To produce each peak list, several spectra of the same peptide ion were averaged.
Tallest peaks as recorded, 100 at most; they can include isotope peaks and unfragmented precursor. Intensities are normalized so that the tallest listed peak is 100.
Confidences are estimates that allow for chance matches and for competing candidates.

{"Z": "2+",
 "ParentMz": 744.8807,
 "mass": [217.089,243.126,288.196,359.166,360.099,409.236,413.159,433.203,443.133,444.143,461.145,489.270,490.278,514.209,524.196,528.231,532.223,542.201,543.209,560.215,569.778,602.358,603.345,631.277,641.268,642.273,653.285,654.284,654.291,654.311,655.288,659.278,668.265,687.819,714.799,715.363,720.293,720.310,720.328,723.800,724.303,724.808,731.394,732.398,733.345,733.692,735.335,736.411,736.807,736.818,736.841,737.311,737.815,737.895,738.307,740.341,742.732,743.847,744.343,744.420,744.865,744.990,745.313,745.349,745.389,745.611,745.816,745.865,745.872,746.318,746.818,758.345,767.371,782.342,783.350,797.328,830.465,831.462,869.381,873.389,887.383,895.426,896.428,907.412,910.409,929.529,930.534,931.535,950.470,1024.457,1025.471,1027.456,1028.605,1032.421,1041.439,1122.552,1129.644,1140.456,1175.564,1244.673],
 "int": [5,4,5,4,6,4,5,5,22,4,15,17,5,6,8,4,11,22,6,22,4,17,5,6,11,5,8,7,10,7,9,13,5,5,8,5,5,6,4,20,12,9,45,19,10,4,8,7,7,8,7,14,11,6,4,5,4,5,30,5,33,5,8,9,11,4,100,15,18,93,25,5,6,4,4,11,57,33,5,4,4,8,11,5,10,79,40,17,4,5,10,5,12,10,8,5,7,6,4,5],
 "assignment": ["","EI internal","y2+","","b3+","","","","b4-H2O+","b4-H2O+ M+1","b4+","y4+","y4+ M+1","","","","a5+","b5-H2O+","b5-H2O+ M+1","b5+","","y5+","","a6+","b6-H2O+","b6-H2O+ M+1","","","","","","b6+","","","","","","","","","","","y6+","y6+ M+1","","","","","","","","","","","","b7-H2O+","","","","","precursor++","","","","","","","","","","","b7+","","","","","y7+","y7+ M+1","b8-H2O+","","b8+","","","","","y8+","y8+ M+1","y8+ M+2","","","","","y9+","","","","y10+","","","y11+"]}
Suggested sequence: EDDTVVVEISNLR [0.99]
Calculated monoisotopic mass: 1487.7468 Da
Explained intensity: 44%
Residues whose order the peaks leave open: E1-D2, S10-N11, L12-R13

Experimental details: In terms of species, the sample is from Zea mays. Fragment ions were generated by CID.